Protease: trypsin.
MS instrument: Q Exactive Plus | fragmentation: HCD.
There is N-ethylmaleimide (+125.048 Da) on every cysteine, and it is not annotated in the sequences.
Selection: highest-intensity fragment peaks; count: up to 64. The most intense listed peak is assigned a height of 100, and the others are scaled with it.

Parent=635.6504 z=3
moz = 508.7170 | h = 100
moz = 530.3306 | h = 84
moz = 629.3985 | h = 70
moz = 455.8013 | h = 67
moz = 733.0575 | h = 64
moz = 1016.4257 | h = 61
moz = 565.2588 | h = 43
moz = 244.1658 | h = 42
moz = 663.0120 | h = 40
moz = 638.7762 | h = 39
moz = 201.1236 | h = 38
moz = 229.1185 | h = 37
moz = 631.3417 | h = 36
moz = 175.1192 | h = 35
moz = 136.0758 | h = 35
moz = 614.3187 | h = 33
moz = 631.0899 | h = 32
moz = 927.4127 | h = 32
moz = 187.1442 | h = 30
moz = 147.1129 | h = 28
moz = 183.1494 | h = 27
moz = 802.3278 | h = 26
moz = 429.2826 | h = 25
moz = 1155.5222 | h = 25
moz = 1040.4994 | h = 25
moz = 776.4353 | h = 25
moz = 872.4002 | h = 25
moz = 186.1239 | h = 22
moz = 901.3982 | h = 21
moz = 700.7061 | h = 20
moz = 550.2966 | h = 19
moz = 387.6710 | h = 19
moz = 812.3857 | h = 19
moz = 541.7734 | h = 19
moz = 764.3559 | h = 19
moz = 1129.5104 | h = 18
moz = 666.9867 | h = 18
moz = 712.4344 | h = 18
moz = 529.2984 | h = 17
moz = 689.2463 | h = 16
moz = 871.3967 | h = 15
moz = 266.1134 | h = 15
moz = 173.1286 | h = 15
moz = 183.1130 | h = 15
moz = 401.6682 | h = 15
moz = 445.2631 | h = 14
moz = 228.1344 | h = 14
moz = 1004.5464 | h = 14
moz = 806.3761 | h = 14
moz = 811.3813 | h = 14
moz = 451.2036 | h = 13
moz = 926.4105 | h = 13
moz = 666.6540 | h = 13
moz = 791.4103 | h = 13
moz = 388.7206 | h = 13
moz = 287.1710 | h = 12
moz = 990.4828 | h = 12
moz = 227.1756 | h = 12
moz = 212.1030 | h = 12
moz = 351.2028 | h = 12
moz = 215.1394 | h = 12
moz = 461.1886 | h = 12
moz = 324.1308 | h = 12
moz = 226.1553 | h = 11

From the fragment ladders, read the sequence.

At charge 3+, a precursor m/z of 635.6504 gives a neutral mass of 1903.929 Da.

y ladder (C-terminus first), start = water + proton (19.018):
y1 147.1129: +128.0951 = K
y2 244.1658: +97.0529 = P
y4 429.2826: +185.1168 = tentatively G + K, order unknown
y5 530.3306: +101.0480 = T
y6 629.3985: +99.0679 = V
y7 776.4353: +147.0368 = M(+15.99)
y9 1004.5464: +228.1111 = tentatively D + L/I, or E + V, or M + P, order unknown
What remains between the final y ion and the whole peptide (MH+)? 900.39 = a gap (residues unknown)

The b series goes from the N-terminus, and its starting value is a proton (1.007):
b(n) 324.1308: +323.1235 = tentatively H + W, order unknown
b(n) 461.1886: +137.0578 = H
b(n) 689.2463: +228.0577 = C(+125.05)
b(n) 802.3278: +113.0815 = L/I
b(n) 901.3982: +99.0704 = V
b(n) 1016.4257: +115.0275 = D
b(n) 1129.5104: +113.0847 = L/I

Together the steps give <gap 323.1235>HCLVDLM(+15.99)VT<gap 185.1168>PK, with each open stretch written as its mass. Leu and Ile weigh the same, so both are written L.

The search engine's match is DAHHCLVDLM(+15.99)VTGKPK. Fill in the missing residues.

DAH accounts for the 323.1235 gap (calc. 323.123).
GK accounts for the 185.1168 gap (calc. 185.116).
Whole peptide: calculated 1903.928 Da, measured 1903.929.

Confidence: confident
Labelled peaks: 147.1129: y1, 244.1658: y2, 429.2826: y4, 530.3306: y5, 629.3985: y6, 776.4353: y7, 388.7206: y7++, 445.2631: y8++, 1004.5464: y9, 791.4103: y13++, 324.1308: b3, 461.1886: b4, 689.2463: b5, 802.3278: b6, 401.6682: b6++, 901.3982: b7, 451.2036: b7++, 1016.4257: b8, 508.7170: b8++, 1129.5104: b9, 565.2588: b9++, 638.7762: b10++, 226.1553: y2-H2O, 712.4344: y7-CH4SO, 614.3187: p-CH4SO+++, 173.1286: VT-CO internal, 183.1130: VT-H2O internal, 186.1239: GK internal, 201.1236: VT internal, 229.1185: DL internal, 287.1710: TGK internal